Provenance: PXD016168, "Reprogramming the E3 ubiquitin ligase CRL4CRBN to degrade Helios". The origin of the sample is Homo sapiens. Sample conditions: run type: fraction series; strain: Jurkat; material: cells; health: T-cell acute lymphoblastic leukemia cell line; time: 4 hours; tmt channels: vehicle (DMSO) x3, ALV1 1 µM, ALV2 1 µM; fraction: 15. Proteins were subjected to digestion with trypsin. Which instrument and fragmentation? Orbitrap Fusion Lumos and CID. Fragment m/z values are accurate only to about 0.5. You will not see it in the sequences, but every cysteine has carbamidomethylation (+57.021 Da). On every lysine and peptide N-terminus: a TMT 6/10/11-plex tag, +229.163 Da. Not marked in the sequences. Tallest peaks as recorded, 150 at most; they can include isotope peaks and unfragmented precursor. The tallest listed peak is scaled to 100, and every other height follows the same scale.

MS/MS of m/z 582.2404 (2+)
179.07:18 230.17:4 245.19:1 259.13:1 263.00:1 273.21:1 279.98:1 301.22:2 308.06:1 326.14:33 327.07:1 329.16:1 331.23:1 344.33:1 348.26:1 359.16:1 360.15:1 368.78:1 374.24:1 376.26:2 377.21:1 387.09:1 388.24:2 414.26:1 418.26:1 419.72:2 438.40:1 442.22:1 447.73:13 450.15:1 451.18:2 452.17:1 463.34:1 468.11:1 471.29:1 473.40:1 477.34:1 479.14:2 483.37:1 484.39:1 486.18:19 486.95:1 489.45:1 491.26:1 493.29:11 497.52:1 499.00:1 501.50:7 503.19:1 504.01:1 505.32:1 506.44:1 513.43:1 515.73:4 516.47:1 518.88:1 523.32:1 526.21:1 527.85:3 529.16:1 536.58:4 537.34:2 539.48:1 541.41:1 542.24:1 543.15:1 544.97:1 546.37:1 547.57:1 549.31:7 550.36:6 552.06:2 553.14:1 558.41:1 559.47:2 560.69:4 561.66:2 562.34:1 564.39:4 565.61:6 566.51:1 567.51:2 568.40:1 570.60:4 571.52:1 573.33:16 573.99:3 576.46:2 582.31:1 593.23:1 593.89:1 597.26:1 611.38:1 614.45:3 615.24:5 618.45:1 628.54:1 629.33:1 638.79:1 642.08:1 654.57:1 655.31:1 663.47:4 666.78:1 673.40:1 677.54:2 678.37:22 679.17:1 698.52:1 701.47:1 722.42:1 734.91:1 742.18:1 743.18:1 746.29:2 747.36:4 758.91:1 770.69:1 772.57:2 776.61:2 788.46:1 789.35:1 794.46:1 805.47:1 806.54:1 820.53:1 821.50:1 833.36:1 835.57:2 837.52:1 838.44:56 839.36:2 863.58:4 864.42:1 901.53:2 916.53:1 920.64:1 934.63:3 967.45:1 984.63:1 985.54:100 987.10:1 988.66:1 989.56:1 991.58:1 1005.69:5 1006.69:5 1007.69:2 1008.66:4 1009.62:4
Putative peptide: TSMECFC (confident, 99%)
Formula: C44[13C]4H75N10[15N]O16S3 | Backbone bonds with an ion: 4 of 6 | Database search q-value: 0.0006 | Protein: COMM domain-containing protein 7 (COMMD7, Q86VX2) | Position in protein: 194-200 | Species: Homo sapiens | Precursor neutral mass: 1162.466 Da | Order not fixed by the main ion series: T1-M3
Marked peaks:
y1: 179.07
y2: 326.14
y3: 486.18
b3: 549.31
precursor-H2O++: 573.33
y4: 615.24
b4: 678.37
b5: 838.44
b5 isotope: 839.36
b6: 985.54